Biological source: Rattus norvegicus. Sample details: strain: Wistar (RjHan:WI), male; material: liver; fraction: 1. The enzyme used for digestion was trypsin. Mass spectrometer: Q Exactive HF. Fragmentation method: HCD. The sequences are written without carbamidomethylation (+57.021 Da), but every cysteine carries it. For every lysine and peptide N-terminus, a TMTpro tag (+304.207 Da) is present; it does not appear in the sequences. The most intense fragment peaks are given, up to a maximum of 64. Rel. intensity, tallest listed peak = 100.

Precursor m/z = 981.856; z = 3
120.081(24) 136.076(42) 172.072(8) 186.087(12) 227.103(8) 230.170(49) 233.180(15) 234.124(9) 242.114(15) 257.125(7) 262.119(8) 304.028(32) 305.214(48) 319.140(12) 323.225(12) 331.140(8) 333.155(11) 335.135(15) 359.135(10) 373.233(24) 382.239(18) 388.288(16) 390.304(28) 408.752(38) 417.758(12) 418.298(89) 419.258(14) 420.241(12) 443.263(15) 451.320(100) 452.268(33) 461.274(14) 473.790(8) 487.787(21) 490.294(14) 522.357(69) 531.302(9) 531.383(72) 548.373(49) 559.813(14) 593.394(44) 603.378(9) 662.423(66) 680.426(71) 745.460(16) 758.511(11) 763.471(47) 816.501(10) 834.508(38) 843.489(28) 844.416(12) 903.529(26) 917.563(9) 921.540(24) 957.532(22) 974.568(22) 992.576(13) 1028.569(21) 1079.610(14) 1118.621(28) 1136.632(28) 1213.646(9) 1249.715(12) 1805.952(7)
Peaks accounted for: 120.081: imm(F); 136.076: imm(Y); 172.072: internal GN; 186.087: internal GQ; 234.124: internal NF-28; 257.125: internal GQA; 262.119: internal NF; 305.214: cleaved tag; 319.140: internal GNF; 333.155: internal FGQ; 335.135: internal YGN; 390.304: a1; 418.298: b1; 451.320: y1; 522.357: y2; 531.383: b2; 593.394: y3; 662.423: b3; 680.426: y4; 745.460: b4-18; 763.471: b4; 816.501: b5-18; 834.508: b5; 843.489: y5; 903.529: b6-18; 921.540: b6; 957.532: y6; 974.568: b7-18; 992.576: b7; 1028.569: y7; 1079.610: b8; 1118.621: b9-18; 1136.632: b9; 1213.646: y9; 1249.715: b10
Suggested sequence: IIMTASASGIYGNFGQANYSAAK (0.99)
Elemental formula: C119[13C]14H209N29[15N]4O39S
Calculated monoisotopic mass: 2942.5457 Da
Share of listed intensity explained: 68%
Backbone bonds with an ion: 18 of 22
Protein: Peroxisomal multifunctional enzyme type 2 (Hsd17b4, P97852)
Measured neutral mass: 2942.546 Da
Stretches of unproven order: Y11-F14, G15-Q16